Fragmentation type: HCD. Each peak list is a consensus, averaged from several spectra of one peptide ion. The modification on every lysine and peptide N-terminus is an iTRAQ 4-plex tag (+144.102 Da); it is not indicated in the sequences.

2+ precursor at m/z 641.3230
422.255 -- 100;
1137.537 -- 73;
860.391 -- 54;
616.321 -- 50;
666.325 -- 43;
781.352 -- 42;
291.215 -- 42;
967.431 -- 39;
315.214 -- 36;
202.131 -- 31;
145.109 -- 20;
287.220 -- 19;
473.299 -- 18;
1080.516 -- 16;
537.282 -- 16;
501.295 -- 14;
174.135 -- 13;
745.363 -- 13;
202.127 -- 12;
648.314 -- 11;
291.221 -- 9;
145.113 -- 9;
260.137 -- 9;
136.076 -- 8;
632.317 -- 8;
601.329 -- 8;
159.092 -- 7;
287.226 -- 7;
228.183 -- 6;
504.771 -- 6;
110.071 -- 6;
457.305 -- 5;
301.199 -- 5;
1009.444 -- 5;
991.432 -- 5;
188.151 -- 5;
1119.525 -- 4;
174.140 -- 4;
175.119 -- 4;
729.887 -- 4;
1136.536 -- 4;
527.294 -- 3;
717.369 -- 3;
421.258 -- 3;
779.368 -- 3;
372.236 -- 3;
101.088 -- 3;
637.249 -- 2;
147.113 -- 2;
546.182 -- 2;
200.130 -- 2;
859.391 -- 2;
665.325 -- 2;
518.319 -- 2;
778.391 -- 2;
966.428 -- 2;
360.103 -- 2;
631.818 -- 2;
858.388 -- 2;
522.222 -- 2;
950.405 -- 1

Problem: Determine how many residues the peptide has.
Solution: Its length is 8 residues.

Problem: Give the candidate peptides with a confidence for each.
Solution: GLWDEDMK
Posterior probability: 99%

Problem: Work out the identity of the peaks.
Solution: 145.109 (cleaved tag), 159.092 (imm(W)), 174.135 (a_1), 202.131 (b_1), 287.220 (a_2), 291.215 (y_1), 315.214 (b_2), 360.103 (internal DED), 422.255 (y_2), 473.299 (a_3), 501.295 (b_3), 537.282 (y_3), 546.182 (internal WDED), 616.321 (b_4), 632.317 (parent-H2O(2+)), 648.314 (y_4-H2O), 666.325 (y_4), 717.369 (a_5), 745.363 (b_5), 781.352 (y_5), 860.391 (b_6), 950.405 (y_6-NH3), 967.431 (y_6), 991.432 (b_7), 1080.516 (y_7)

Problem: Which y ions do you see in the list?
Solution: y1, y2, y3, y4, y5, y6 and y7.

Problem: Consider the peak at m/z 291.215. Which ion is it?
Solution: m/z 291.215 is assigned as y_1, that is, the last residue (K), charge 1+.